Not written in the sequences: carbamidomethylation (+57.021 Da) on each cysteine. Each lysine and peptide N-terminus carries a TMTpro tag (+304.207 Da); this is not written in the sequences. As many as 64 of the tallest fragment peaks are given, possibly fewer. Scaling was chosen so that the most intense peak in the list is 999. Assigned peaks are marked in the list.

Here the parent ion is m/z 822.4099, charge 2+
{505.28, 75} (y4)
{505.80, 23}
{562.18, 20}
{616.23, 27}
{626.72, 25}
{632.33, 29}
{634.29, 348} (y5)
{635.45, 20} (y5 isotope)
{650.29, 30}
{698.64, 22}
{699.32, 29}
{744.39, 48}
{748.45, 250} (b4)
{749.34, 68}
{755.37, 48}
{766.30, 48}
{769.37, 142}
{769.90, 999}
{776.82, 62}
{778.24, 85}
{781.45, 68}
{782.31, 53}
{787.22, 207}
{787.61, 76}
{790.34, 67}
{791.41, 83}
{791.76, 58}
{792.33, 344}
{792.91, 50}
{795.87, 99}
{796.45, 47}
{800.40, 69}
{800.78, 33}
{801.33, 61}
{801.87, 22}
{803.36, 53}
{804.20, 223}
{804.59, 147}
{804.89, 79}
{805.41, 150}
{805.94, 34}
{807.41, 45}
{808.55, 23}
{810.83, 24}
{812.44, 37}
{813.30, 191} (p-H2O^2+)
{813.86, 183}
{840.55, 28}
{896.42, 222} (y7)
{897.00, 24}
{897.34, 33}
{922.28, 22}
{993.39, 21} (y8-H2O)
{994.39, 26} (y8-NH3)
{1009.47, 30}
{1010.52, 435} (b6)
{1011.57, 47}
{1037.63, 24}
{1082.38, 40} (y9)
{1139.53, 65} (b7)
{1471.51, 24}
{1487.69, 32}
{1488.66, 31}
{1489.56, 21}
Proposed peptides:
#1 TRADFDELCGR (0.99)
Elemental formula: C62[13C]7H111N19[15N]2O23S
Calculated mass: 1642.8058 Da
Precursor mass error: -0.3 ppm
Matched intensity: 28%
Bonds covered: 4 of 10
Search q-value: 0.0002
Protein match: O-methyltransferase, family 2 (KY5_6801, A0A291QJB7)
Organism: Streptomyces formicae
Stretches of unproven order: T1-R2, A3-D4, F5-D6, L8-R11

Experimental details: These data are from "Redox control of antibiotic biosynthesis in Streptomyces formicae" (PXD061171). This one is from Streptomyces formicae. Sample details: material: whole-cell biomass; medium: SFM agar; time: 5 days growth. Proteolysis: trypsin. Instrument and fragmentation method: Orbitrap Eclipse, CID. MS2 resolution: low (0.5 m/z tolerance).